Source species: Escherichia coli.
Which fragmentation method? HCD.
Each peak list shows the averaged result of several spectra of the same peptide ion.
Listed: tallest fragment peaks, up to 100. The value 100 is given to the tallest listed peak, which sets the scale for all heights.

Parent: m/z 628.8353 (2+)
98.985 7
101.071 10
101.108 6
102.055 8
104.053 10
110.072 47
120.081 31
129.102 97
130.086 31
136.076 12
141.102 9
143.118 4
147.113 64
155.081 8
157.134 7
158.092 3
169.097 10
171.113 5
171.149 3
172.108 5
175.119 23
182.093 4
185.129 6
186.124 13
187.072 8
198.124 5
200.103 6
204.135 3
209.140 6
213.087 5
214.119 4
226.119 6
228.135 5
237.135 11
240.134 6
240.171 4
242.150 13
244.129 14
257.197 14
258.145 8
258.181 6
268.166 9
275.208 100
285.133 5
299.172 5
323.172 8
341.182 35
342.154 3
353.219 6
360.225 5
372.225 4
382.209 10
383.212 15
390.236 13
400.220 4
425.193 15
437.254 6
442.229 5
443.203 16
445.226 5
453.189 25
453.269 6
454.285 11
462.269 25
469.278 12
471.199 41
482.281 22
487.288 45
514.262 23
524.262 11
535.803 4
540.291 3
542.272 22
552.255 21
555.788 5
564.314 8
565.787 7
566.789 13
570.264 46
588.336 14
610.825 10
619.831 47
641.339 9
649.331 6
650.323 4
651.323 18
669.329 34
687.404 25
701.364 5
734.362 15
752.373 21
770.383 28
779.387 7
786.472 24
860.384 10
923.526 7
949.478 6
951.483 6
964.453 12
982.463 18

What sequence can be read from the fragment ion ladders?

The precursor's neutral mass is 1255.656 Da, given m/z 628.8353 and charge 2+.

y ladder, read from the C-terminal end, beginning with water plus a proton (19.018):
y1 147.113: +128.095 = K
y2 275.208: +128.095 = K
y3 390.236: +115.028 = a mass that would fit D
y4 487.288: +97.052 = P
y5 588.336: +101.048 = T
y6 687.404: +99.068 = V
y7 786.472: +99.068 = V
y8 923.526: +137.054 = H
From the final y ion to the whole peptide (MH+): 333.14 = possibly F + W (order not shown)

b series read N-terminus first; origin at a proton (1.007):
b? 187.072: +186.065 = possibly W, or A + D, or E + G (order not shown)
b? 471.199: +284.127 = possibly F + H (order not shown)
b? 570.264: +99.065 = V
b? 770.383: +200.119 = possibly L/I + S, or T + V (order not shown)
b? 982.463: +212.080 = possibly D + P (order not shown)
From: last b ion; to: whole peptide (MH+ - H2O); difference: 256.19 = a mass that would fit K + K

Between the cleavages of b 187.072 and y 923.526, by the precursor mass: 147.07 = F

These steps get as far as (186.065 Da)FHVVTP(115.028 Da)KK, leaving the gaps open.

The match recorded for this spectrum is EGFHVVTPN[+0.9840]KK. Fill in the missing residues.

The gap of 186.065 is EG, calculated 186.064.
The gap of 115.028 is N[+0.9840], calculated 115.027.
Calculated mass 1255.656 Da; observed 1255.656 Da.

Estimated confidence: 99%
Fragment annotation: 101.11: immonium K, 102.06: a1, 110.07: immonium H, 120.08: immonium F, 129.10: y1-18, 130.09: y1-17, 147.11: y1, 187.07: b2, 209.14: int HV-28, 213.09: int PN[+0.9840], 237.14: int HV, 244.13: int N[+0.9840]K, 257.20: y2-18, 258.18: y2-17, 275.21: y2, 285.13: int FH, 341.18: int PN[+0.9840]K, 342.15: int GFH, 372.23: y3-18, 390.24: y3, 437.25: int HVVT, 442.23: int TPN[+0.9840]K, 443.20: a4, 453.19: b4-18, 453.27: y8-18^2+, 462.27: y8^2+, 469.28: y4-18, 471.20: b4, 487.29: y4, 535.80: y9^2+, 542.27: a5, 552.26: b5-18, 555.79: b10^2+, 564.31: y10^2+, 570.26: b5, 588.34: y5, 619.83: p-18^2+, 651.32: b6-18, 687.40: y6, 752.37: b7-18, 770.38: b7, 786.47: y7, 923.53: y8, 964.45: b9-18, 982.46: b9